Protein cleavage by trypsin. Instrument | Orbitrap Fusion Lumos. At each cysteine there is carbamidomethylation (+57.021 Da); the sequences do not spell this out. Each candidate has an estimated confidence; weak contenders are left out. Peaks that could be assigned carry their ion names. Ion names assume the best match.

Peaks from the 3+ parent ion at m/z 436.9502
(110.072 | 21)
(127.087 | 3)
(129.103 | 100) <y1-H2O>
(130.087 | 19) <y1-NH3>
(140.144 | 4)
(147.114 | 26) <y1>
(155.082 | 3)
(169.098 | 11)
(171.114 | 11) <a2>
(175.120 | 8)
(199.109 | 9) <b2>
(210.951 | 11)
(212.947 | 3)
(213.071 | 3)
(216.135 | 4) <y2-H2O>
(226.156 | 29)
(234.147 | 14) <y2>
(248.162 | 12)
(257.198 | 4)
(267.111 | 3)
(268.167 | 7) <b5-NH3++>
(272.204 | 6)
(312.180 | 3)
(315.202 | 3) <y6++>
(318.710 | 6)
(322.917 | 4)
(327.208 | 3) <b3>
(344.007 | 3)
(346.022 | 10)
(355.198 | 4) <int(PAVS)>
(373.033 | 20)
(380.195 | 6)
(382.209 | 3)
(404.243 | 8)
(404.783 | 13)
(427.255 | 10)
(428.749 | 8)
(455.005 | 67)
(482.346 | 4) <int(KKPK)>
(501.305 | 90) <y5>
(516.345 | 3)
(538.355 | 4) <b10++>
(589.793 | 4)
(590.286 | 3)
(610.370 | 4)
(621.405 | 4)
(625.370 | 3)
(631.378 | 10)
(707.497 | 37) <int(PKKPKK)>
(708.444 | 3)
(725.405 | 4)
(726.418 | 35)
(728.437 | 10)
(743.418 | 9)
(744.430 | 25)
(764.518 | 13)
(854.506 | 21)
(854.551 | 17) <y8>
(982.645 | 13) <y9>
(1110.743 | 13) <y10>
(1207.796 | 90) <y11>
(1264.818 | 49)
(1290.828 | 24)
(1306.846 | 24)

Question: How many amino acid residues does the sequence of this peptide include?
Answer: Its length is 12 residues.

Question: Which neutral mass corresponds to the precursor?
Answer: 1307.829 Da, obtained as 3 × (m/z − 1.00728).

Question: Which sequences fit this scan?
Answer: TPKKPKKPAVSK
Match probability: 0.99
Next best: none

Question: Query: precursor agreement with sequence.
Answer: The mass error is -0.1 ppm, as the calculated m/z is 436.9502.

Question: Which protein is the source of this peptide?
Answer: Histone H1.1 (H1-1, P43275), residues 149 to 160.

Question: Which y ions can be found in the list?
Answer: y1, y2, y5, y6, y8, y9, y10 and y11.